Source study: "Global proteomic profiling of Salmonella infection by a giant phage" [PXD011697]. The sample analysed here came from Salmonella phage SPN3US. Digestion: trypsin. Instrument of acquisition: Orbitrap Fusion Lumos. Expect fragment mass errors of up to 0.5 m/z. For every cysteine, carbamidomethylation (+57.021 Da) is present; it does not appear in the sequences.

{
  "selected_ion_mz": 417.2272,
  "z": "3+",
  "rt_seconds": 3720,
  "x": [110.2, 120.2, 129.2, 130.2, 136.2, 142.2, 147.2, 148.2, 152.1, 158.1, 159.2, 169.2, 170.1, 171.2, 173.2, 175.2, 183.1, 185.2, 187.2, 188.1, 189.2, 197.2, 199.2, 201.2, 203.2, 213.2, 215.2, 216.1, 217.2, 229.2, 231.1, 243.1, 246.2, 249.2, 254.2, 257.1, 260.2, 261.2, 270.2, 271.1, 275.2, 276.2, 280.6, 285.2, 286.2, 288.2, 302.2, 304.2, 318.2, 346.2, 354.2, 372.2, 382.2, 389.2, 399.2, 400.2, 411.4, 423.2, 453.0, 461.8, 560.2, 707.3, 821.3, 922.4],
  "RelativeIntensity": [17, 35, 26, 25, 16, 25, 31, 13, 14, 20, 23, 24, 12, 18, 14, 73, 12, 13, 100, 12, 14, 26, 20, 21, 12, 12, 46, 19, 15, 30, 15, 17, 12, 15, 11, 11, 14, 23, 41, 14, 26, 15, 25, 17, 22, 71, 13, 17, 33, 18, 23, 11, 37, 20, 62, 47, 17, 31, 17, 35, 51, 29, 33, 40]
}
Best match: LTLTNFHFTR
Confidence: 99%
Also possible: nothing close
Theoretical neutral mass: 1248.6615 Da
Cleavages seen: 7 of 9
Peak annotations: 187.2 [a2]; 175.2 [y1]; 560.2 [y4]; 215.2 [b2]; 922.4 [y7]; 120.2 [imm. F]; 461.8 [y7^2]; 821.3 [y6]; 423.2 [y3]; 707.3 [y5]; 354.2 [y5^2]